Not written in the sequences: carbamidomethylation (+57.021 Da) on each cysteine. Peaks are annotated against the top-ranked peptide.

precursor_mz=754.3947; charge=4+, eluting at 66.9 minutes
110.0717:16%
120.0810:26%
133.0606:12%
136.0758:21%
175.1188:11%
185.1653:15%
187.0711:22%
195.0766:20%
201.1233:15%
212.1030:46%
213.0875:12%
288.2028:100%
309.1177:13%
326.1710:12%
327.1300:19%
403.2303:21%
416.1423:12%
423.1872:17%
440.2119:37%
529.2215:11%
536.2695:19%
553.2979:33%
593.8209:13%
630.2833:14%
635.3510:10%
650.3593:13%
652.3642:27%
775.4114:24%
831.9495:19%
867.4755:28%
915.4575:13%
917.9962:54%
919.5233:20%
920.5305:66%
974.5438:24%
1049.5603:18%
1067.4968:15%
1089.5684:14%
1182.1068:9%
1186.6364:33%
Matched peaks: 175.1188 (y1 +R); 288.2028 (y2 +L); 403.2303 (y3 +N[Deamidated]); 920.5305 (y8); 1049.5603 (y9 +E); 1186.6364 (y10 +H); 593.8209 (y10++); 650.3593 (y11++ +L); 775.4114 (y13++ +SY); 831.9495 (y14++ +L); 867.4755 (y15++ +A); 917.9962 (y16++ +T); 974.5438 (y17++ +L); 1182.1068 (y21++); 212.1030 (b2 +NP); 327.1300 (b3 +D); 440.2119 (b4 +I); 553.2979 (b5 +L); 652.3642 (b6 +V); 1067.4968 (b10); 195.0766 (b2-NH3); 309.1177 (b3-H2O); 423.1872 (b4-NH3); 536.2695 (b5-NH3); 187.0711 (internal-GE); 201.1233 (internal-LS); 213.0875 (internal-PD); 326.1710 (internal-PDI); 416.1423 (internal-GEND); 110.0717 (immonium H); 136.0758 (immonium Y)
Peptide call: NPDILVGENDLTALSYLHEPAVLHN[Deamidated]LR
Posterior probability: 99%
PTMs: deamidation on N25; Elemental formula: C134H212N36O43; Precursor mass error: -0.4 ppm; Precursor neutral mass: 3013.550 Da

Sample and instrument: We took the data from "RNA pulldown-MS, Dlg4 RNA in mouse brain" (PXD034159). In terms of species, the sample is from Mus musculus. Sample details: material: brain lysate; extract: RNA pulldown eluate (biotin elution). The enzyme used for digestion was trypsin. Instrument of acquisition: Q Exactive HF.